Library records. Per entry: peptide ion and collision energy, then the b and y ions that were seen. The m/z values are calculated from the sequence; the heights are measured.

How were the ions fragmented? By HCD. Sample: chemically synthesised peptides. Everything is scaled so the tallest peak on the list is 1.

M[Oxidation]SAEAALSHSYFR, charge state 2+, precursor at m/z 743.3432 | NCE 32
- m/z 175.119; h 0.12; label y1
- m/z 235.075; h 0.62; label b2
- m/z 306.112; h 0.36; label b3
- m/z 322.187; h 0.08; label y2
- m/z 398.690; h 0.04; label y6^2+
- m/z 435.154; h 0.19; label b4
- m/z 455.233; h 0.04; label y7^2+
- m/z 485.251; h 0.11; label y3
- m/z 490.751; h 0.07; label y8^2+
- m/z 506.192; h 0.10; label b5
- m/z 526.270; h 0.13; label y9^2+
- m/z 572.283; h 0.30; label y4
- m/z 577.229; h 0.09; label b6
- m/z 590.791; h 0.08; label y10^2+
- m/z 626.309; h 0.20; label y11^2+
- m/z 669.826; h 0.11; label y12^2+
- m/z 690.313; h 0.02; label b7
- m/z 709.342; h 0.38; label y5
- m/z 777.345; h 0.01; label b8
- m/z 796.374; h 1.00; label y6
- m/z 909.458; h 0.72; label y7
- m/z 914.404; h 0.01; label b9
- m/z 980.495; h 0.87; label y8
- m/z 1051.532; h 0.87; label y9
- m/z 1180.575; h 0.60; label y10
- m/z 1251.612; h 0.31; label y11
- m/z 1338.644; h 0.14; label y12

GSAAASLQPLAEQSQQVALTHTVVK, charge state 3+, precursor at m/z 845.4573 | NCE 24
- m/z 145.061; h 0.01; label b2
- m/z 147.113; h 0.01; label y1
- m/z 173.128; h 0.01; label y3^2+
- m/z 216.098; h 0.06; label b3
- m/z 246.181; h 0.02; label y2
- m/z 287.135; h 0.11; label b4
- m/z 345.250; h 0.01; label y3
- m/z 358.172; h 0.10; label b5
- m/z 434.766; h 0.01; label y8^2+
- m/z 445.204; h 0.06; label b6
- m/z 446.297; h 0.02; label y4
- m/z 558.288; h 0.07; label b7
- m/z 583.356; h 0.02; label y5
- m/z 612.359; h 0.01; label y11^2+
- m/z 655.875; h 0.01; label y12^2+
- m/z 684.404; h 0.03; label y6
- m/z 686.347; h 0.08; label b8
- m/z 719.904; h 0.01; label y13^2+
- m/z 784.426; h 0.02; label y14^2+
- m/z 797.488; h 0.02; label y7
- m/z 819.944; h 0.04; label y15^2+
- m/z 868.525; h 0.05; label y8
- m/z 876.486; h 0.03; label y16^2+
- m/z 925.013; h 1.00; label y17^2+
- m/z 967.594; h 0.02; label y9
- m/z 989.042; h 0.31; label y18^2+
- m/z 1045.584; h 0.16; label y19^2+
- m/z 1089.100; h 0.34; label y20^2+
- m/z 1095.652; h 0.02; label y10
- m/z 1124.618; h 0.21; label y21^2+
- m/z 1160.137; h 0.05; label y22^2+
- m/z 1195.656; h 0.01; label y23^2+
- m/z 1223.711; h 0.01; label y11
- m/z 1310.743; h 0.02; label y12
- m/z 1438.801; h 0.01; label y13
- m/z 1849.018; h 0.01; label y17

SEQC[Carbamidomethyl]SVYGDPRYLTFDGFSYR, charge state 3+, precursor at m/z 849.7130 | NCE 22
- m/z 175.119; h 0.04; label y1
- m/z 217.082; h 0.05; label b2
- m/z 345.140; h 0.09; label b3
- m/z 505.171; h 0.07; label b4
- m/z 592.203; h 0.05; label b5
- m/z 629.304; h 0.10; label y5
- m/z 691.272; h 0.08; label b6
- m/z 761.378; h 1.00; label y12^2+
- m/z 847.402; h 0.17; label y14^2+
- m/z 928.934; h 0.38; label y15^2+
- m/z 978.468; h 0.12; label y16^2+
- m/z 1021.984; h 0.19; label y17^2+
- m/z 1026.383; h 0.06; label b9
- m/z 1101.999; h 0.24; label y18^2+
- m/z 1166.029; h 0.08; label y19^2+

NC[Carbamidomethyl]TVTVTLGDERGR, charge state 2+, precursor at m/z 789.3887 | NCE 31
- m/z 175.119; h 0.20; label y1
- m/z 232.140; h 0.17; label y2
- m/z 275.081; h 0.67; label b2
- m/z 376.129; h 0.21; label b3
- m/z 388.242; h 0.24; label y3
- m/z 401.712; h 0.02; label y7^2+
- m/z 452.236; h 0.07; label y8^2+
- m/z 475.197; h 0.09; label b4
- m/z 501.770; h 0.06; label y9^2+
- m/z 517.284; h 1.00; label y4
- m/z 552.294; h 0.12; label y10^2+
- m/z 576.245; h 0.08; label b5
- m/z 601.828; h 0.09; label y11^2+
- m/z 632.311; h 0.04; label y5
- m/z 652.352; h 0.17; label y12^2+
- m/z 675.313; h 0.08; label b6
- m/z 689.333; h 0.15; label y6
- m/z 732.367; h 0.20; label y13^2+
- m/z 776.361; h 0.04; label b7
- m/z 802.417; h 0.10; label y7
- m/z 903.464; h 0.26; label y8
- m/z 1002.533; h 0.10; label y9
- m/z 1103.580; h 0.23; label y10
- m/z 1202.649; h 0.09; label y11
- m/z 1303.696; h 0.06; label y12
- m/z 1346.637; h 0.03; label b12
- m/z 1403.658; h 0.04; label b13

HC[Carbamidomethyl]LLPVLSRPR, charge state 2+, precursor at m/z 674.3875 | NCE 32
- m/z 175.119; h 0.11; label y1
- m/z 272.172; h 0.20; label y2
- m/z 298.097; h 0.92; label b2
- m/z 411.181; h 0.56; label b3
- m/z 412.759; h 0.06; label y7^2+
- m/z 469.301; h 0.03; label y8^2+
- m/z 515.305; h 0.06; label y4
- m/z 524.265; h 0.47; label b4
- m/z 525.843; h 0.04; label y9^2+
- m/z 538.805; h 0.03; label b9^2+
- m/z 605.858; h 0.33; label y10^2+
- m/z 621.318; h 0.08; label b5
- m/z 727.457; h 0.03; label y6
- m/z 824.510; h 1.00; label y7
- m/z 937.594; h 0.20; label y8
- m/z 1050.678; h 0.27; label y9
- m/z 1076.603; h 0.04; label b9
- m/z 1210.709; h 0.15; label y10